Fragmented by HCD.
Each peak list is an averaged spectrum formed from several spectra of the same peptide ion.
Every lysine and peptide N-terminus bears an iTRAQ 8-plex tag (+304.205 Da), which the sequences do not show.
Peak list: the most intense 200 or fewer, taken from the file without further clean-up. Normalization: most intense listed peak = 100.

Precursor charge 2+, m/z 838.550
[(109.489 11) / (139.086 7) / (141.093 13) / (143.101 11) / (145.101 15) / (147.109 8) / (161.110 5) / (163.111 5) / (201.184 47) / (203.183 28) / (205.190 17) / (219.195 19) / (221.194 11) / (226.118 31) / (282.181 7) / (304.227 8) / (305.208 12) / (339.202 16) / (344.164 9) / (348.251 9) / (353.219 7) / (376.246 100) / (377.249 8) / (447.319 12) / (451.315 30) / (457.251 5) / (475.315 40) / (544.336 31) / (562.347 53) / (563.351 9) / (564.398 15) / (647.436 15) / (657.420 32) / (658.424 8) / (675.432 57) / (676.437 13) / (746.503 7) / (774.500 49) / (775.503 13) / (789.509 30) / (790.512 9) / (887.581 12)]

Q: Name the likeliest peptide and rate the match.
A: AVSLVLPQLK
Confidence in the match: firm, 99%
Other contenders: none in contention

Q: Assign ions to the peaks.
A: 376.246: b1; 675.432: b4; 562.347: b3; 774.500: b5; 475.315: b2; 657.420: b4-H2O; 544.336: b3-H2O; 226.118: internal PQ; 789.509: y4; 451.315: y1; 339.202: internal LPQ; 564.398: y2; 647.436: a4; 775.503: b5 isotope; 676.437: b4 isotope; 447.319: a2; 305.208: tag ion; 887.581: b6; 348.251: a1; 790.512: y4 isotope; 563.351: b3 isotope; 377.249: b1 isotope; 658.424: b4-H2O isotope; 746.503: a5

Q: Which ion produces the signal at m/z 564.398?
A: The peak at m/z 564.398 is the ion y2, which here means the last 2 residues (LK), charge 1+.

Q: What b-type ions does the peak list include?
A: b1, b2, b3, b4, b5 and b6.